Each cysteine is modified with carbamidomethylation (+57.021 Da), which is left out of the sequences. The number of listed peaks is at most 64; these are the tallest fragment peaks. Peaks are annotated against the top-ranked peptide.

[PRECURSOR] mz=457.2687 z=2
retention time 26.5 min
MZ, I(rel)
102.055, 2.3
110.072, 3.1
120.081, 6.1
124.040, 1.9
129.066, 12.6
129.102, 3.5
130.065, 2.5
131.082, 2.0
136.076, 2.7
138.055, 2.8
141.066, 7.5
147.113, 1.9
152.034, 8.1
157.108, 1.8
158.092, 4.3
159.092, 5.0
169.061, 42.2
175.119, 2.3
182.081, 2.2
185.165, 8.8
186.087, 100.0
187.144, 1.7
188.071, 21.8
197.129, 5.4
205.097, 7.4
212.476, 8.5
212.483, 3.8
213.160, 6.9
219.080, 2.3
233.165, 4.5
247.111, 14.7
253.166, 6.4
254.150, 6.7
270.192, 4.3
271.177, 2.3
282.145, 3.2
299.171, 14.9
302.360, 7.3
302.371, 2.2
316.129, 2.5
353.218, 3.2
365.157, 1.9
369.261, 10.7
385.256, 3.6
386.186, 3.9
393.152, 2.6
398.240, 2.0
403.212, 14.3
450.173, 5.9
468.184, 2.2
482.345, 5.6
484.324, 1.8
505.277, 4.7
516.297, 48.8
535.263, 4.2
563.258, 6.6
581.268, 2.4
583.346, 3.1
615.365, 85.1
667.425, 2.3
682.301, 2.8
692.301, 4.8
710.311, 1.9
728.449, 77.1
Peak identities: 186.087 b2, 615.365 y5, 728.449 y6, 516.297 y4, 169.061 b2-NH3, 299.171 b3, 247.111 y2, 403.212 y3, 369.261 int. VIR, 185.165 int. IV-CO, 213.160 int. IV, 482.345 int. IVIR, 270.192 int. IR, 158.092 a2, 386.186 y3-NH3, 282.145 b3-NH3, 271.177 a3, 667.425 b6, 398.240 b4
Sequences that fit:
- GQIVIRPM	99%
Modified residues: none
Monoisotopic mass: 912.5215 Da
Mass error: +1.5 ppm
Matched intensity: 69%
Termini: one end was not made by the enzyme
Order not shown by the fragments: G1-Q2, P7-M8

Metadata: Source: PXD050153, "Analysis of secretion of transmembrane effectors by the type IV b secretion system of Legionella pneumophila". The sample originates from Legionella pneumophila. Proteins were cut into peptides with trypsin. Instrument and fragmentation method: Q Exactive, HCD.